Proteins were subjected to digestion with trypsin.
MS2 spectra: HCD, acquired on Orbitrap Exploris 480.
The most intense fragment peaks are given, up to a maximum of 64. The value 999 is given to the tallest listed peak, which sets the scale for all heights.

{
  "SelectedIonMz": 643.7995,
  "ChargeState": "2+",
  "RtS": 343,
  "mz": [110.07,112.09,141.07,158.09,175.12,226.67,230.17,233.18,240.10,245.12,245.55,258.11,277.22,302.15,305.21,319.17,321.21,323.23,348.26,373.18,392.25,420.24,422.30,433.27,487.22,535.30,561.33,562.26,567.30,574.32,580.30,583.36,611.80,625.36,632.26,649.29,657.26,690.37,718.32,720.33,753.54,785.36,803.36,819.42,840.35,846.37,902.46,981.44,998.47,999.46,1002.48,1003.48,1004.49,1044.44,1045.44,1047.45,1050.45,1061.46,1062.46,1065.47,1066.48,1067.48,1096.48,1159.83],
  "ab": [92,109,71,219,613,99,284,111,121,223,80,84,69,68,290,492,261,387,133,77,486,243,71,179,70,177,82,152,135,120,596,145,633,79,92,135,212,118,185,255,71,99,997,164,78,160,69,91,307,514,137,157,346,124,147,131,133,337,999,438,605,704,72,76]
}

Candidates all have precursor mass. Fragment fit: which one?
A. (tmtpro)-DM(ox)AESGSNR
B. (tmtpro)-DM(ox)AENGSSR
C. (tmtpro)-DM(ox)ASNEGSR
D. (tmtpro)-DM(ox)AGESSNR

(tmtpro)-DM(ox)ASNEGSR, choice C. Ion types: b and y; matched: 4 for A, 4 for B, 6 for C and 4 for D.

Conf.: firm, 99%
Explained peaks:
Imm-R-NH3: 112.09
y1-NH3: 158.09
y1: 175.12
y2-NH3: 245.12
y3-NH3: 302.15
cleaved tag: 305.21
y3: 319.17
a1: 392.25
b1: 420.24
y5: 562.26
b3-CH4SO: 574.32
precursor-CH4SO²⁺: 611.80
y6-NH3: 632.26
y6: 649.29
y7: 720.33
y8-CH4SO: 803.36